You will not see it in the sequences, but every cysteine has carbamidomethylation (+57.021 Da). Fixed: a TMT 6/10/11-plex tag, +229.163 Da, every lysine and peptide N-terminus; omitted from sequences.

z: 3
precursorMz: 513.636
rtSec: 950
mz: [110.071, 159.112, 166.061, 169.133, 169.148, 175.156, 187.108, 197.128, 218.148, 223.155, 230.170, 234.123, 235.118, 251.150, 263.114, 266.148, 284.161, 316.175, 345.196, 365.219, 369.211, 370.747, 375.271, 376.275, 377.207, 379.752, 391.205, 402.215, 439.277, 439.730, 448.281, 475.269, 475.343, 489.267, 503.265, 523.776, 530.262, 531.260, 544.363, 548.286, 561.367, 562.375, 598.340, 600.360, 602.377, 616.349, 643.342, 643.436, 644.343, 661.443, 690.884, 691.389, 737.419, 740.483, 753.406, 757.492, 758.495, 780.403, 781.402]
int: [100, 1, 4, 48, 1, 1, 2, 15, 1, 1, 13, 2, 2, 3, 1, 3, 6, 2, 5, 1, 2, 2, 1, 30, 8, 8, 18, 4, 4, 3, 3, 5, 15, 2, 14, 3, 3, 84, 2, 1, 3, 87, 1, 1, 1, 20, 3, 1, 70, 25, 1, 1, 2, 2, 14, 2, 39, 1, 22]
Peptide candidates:
1) DGEIHPVSVK | 99%
Formula: C63[13C]8H117N15[15N]2O20
Intensity explained: 93%
Bond coverage: 9 of 9
Measured neutral mass: 1537.886 Da
Order not fixed by the main ion series: none
Annotation: y1 at 376.28, y2 at 475.34, y3 at 562.38, y4 at 661.44, y5 at 758.50, y5++ at 379.75, y6++ at 448.28, b1 at 345.20, b2 at 402.22, b3 at 531.26, b4 at 644.34, b5 at 781.40, b5++ at 391.21, b6++ at 439.73, b7++ at 489.27, y3-H2O at 544.36, y4-H2O at 643.44, y5-H2O at 740.48, y5-H2O++ at 370.75, y6-H2O++ at 439.28, b8-H2O++ at 523.78, a3 at 503.27, a4 at 616.35, a5 at 753.41, internal-VS-CO at 159.11, internal-PV-CO at 169.13, internal-VS at 187.11, internal-PV at 197.13, internal-IH-CO at 223.16, internal-HP at 235.12, internal-IH at 251.15, internal-PVS-H2O at 266.15, internal-PVS at 284.16, Imm-H at 110.07, intact tag at 230.17

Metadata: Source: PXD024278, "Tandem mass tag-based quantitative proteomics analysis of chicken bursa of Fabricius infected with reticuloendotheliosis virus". Organism of origin: Gallus gallus. Sample details: strain: specific-pathogen-free chicken; material: bursa of Fabricius; fraction: 8. Digestion enzyme: trypsin. Instrument = Q Exactive Plus; fragmentation = HCD.